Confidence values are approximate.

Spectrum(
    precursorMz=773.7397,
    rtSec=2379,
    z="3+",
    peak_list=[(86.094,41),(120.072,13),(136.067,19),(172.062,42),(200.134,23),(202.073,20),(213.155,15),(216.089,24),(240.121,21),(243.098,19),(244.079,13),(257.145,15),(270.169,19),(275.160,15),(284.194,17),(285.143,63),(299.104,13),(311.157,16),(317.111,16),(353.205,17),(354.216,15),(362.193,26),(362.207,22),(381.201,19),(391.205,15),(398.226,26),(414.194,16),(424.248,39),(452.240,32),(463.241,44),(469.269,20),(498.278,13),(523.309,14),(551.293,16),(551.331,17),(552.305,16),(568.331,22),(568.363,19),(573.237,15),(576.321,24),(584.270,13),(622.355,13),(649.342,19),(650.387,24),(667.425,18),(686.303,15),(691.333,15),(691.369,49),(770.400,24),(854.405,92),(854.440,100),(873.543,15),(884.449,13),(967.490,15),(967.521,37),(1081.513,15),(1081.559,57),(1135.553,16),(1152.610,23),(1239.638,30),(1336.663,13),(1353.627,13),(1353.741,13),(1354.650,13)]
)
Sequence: GNLLAVVLADNSANLYDITSQK
Probability correct: 0.90
Modifications: none | Precursor error: -6.3 ppm | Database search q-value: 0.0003 | Species: Helicobacter pylori | Order not shown by the fragments: G1-A5, L8-N11, D17-T19, S20-K22
Peak identities:
- 854.440: y7
- 1081.559: y9
- 691.369: y6
- 86.094: L/I immonium
- 967.521: y8
- 1239.638: y11
- 650.387: b7-NH3
- 1152.610: y10
- 362.207: y3
- 469.269: b5
- 568.363: b6
- 667.425: b7
- 551.331: b6-NH3
- 1135.553: y10-NH3
- 317.111: int. DNS
- 391.205: int. NLY
- 299.104: int. DNS-H2O
- 1336.663: y12-NH3

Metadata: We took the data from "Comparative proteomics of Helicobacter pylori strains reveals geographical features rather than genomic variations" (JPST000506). Digestion protease: trypsin.